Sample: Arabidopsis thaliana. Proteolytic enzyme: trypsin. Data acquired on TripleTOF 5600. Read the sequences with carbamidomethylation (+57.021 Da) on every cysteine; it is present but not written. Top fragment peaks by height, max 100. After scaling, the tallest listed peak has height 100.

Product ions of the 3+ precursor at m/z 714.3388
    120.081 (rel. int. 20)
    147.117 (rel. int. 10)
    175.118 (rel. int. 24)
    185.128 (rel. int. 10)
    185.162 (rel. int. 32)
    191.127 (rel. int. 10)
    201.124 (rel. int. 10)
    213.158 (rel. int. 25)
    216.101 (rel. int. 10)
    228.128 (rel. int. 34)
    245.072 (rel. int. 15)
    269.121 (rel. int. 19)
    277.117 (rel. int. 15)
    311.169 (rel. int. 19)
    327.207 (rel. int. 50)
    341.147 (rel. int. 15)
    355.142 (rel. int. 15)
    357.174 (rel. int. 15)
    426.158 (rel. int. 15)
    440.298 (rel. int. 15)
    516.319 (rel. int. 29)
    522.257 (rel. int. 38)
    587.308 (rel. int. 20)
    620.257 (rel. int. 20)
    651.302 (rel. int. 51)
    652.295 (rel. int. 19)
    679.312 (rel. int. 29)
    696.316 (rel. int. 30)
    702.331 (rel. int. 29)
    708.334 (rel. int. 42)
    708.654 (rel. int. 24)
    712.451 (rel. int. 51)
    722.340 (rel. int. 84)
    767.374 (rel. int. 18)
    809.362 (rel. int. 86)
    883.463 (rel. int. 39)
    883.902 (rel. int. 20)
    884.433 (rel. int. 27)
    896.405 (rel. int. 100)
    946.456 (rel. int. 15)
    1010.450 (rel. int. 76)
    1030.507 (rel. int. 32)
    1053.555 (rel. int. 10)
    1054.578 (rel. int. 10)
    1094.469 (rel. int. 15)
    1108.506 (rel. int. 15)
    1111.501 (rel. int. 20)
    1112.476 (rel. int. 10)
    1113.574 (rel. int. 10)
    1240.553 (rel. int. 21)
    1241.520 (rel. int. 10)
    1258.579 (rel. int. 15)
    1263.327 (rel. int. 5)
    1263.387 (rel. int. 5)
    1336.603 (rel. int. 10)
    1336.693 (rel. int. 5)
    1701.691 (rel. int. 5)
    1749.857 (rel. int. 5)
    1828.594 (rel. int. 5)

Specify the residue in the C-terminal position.
Lysine, written K.

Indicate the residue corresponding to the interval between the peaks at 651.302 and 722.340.
Peak-to-peak difference 71.038; matches alanine (A), residue mass 71.037.

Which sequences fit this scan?
VLNLEEGGAFTNSSAEDM[Oxidation]LK
Conf.: 99%

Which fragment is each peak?
120.081 imm(F), 185.162 a_2, 213.158 b_2, 327.207 b_3, 522.257 y_4, 587.308 y_5-CH4SO, 651.302 y_5, 708.334 prec-H2O 3+, 708.654 prec-NH3 3+, 722.340 y_6, 809.362 y_7, 883.463 b_9, 896.405 y_8, 1010.450 y_9, 1030.507 b_10, 1094.469 y_10-NH3, 1111.501 y_10, 1113.574 b_11-H2O, 1240.553 y_11-H2O, 1241.520 y_11-NH3, 1258.579 y_11

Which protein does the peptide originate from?
Peroxiredoxin-2E, chloroplastic (PRXIIE, Q949U7), residues 213 to 232.

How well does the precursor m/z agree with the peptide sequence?
From the calculated m/z, 714.3404, an error of -2.3 ppm follows.